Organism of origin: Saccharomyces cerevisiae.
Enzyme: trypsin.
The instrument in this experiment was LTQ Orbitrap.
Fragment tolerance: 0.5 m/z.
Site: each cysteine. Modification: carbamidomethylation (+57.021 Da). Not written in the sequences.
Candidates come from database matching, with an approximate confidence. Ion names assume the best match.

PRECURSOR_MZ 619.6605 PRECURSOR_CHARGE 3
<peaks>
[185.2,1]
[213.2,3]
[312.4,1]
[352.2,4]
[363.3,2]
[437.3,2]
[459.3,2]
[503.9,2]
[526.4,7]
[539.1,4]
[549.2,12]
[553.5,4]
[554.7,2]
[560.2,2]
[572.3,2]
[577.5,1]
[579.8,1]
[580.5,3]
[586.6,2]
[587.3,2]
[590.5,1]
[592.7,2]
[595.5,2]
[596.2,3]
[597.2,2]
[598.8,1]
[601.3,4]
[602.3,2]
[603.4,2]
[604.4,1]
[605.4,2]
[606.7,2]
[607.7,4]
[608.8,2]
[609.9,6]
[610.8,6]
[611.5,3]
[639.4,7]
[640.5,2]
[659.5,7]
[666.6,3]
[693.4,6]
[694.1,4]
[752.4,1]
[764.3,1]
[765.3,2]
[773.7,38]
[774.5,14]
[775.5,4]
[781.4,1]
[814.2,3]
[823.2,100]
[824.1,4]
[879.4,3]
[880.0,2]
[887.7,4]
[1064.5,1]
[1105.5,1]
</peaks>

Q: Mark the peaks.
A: 526.4 y(4) | 639.4 y(5) +L | 539.1 y(9)++ | 607.7 y(10)++ +H | 693.4 y(12)++ +GD | 773.7 y(13)++ +C | 823.2 y(14)++ +V | 549.2 y(14)+++ | 879.4 y(15)++ +L | 213.2 b(2) +VL | 553.5 b(10)++ | 609.9 b(11)++ +I | 666.6 b(12)++ +L | 640.5 y(5) isotope

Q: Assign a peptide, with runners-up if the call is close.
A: VLVCGDHPNLILYTSR
Posterior probability: 99%

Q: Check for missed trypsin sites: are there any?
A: None present.

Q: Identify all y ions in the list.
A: y4, y5, y9, y10, y12, y13, y14 and y15.

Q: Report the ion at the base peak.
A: The ion at m/z 823.2 is y(14)++, corresponding to the last 14 residues (VCGDHPNLILYTSR), charge 2+.

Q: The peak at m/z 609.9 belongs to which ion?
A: The ion b(11)++ accounts for m/z 609.9: the first 11 residues (VLVCGDHPNLI), charge 2+.